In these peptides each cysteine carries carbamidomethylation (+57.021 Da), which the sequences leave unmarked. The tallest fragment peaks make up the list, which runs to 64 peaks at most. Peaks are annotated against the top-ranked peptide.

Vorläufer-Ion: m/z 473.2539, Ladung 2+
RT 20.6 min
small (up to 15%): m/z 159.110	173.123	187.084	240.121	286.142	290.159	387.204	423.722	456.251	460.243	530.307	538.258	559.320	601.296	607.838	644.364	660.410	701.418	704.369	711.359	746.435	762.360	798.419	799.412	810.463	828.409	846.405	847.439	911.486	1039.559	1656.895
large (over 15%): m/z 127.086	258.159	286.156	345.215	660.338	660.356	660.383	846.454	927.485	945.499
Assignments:
- 345.215: y3 +PTK
- 460.243: y4 +D
- 559.320: y5 +V
- 660.356: y6 +T
- 846.454: y7 +W
- 423.722: y7++
- 286.156: b2 +VW
- 387.204: b3 +T
- 601.296: b5 +VD
- 799.412: b7 +PT
- 828.409: y7-H2O
- 258.159: a2
- 945.499: p
Peptide: VWTVDPTK (secure)
PTMs: none
Elemental formula: C44H68N10O13
Precursor mass error: -3.7 ppm
Share of listed intensity explained: 48%
Bonds covered: 6 of 7
Measured neutral mass: 944.493 Da
Order not fixed by the main ion series: P6-T7

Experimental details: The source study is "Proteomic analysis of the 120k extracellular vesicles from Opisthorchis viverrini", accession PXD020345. Species sampled: Opisthorchis viverrini. The sample: material: 120k extracellular vesicles from adult worm excretory/secretory products; medium: RPMI 1640 with 1% glucose; extract: intravesicular cargo proteins (sonication release); fraction: gel slice 4. The proteins underwent trypsin digestion. Which instrument? TripleTOF 6600.